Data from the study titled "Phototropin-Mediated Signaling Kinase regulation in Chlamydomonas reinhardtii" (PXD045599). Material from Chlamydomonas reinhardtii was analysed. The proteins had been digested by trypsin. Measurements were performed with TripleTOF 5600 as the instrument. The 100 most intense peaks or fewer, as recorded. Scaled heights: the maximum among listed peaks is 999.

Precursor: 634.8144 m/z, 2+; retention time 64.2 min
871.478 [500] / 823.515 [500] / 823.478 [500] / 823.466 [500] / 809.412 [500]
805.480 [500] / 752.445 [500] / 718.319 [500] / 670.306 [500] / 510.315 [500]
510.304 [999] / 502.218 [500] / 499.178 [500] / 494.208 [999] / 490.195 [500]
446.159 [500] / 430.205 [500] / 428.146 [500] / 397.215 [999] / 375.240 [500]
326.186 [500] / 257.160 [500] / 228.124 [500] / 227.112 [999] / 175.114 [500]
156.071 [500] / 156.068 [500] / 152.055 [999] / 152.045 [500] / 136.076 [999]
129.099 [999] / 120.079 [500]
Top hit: GDSGEAELLAVAH [very high]
Theoretical neutral mass: 1267.6044 Da
Precursor error: +7.7 ppm
Explained intensity: 31%
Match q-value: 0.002
Neutral mass: 1267.614 Da
Assigned peaks:
ion	m/z
y_2	227.112
y_3	326.186
y_4	397.215
y_5	510.304
y_7	752.445
y_8	823.466
b_5	446.159
b_5-H2O	428.146
b_6-H2O	499.178